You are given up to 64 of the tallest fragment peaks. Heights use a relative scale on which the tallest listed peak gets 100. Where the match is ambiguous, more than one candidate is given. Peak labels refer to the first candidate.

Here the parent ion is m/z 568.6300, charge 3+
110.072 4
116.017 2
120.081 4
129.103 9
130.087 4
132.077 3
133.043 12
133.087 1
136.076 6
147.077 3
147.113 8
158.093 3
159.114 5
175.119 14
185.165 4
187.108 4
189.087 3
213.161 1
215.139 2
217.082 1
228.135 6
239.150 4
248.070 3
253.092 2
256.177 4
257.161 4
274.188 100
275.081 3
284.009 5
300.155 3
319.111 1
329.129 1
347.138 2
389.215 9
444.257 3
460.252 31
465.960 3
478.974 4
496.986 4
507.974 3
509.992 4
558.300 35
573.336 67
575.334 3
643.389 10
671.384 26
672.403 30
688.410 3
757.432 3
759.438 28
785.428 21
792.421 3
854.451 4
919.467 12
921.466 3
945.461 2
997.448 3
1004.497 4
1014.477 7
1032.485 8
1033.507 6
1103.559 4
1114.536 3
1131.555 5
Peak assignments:
mz,ion
274.188,y2
573.336,y5
558.300,b5
460.252,y4
672.403,y6
759.438,y7
671.384,b6
785.428,b7
175.119,y1
919.467,y8
133.043,imm C(cam)
643.389,a6
389.215,y3
1032.485,b9
1014.477,b9-H2O
1033.507,y9
228.135,internal NL
1131.555,b10
159.114,internal SV-CO
185.165,internal VI-CO
239.150,b2-NH3
187.108,internal SV
1103.559,a10
1004.497,a9
256.177,b2
257.161,y2-NH3
189.087,internal ST
158.093,y1-NH3
1114.536,b10-NH3
275.081,internal NC(+57.02)
757.432,a7
300.155,internal IAD
444.257,b4
248.070,internal C(+57.02)S
347.138,internal C(+57.02)SV
945.461,b8
329.129,internal C(+57.02)SV-H2O
213.161,internal VI
Rank 1: VRSTNLNC(+57.02)SVIADVR
Probability correct: 90%
Elemental formula: C69H122N24O24S
Precursor error: -6.0 ppm
Share of listed intensity explained: 84%
Cleavages seen: 12 of 14
Source protein: Large ribosomal subunit protein mL53 (MRPL53, Q96EL3)
Position in protein: 42-56
Species: Homo sapiens
Neutral mass: 1702.868 Da

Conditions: The sample under study is from Homo sapiens. Conditions of this sample: strain: HEK293T; material: cells; method: Q Exactive, data-dependent MS/MS. Protein cleavage by trypsin. The data were collected using HCD fragmentation.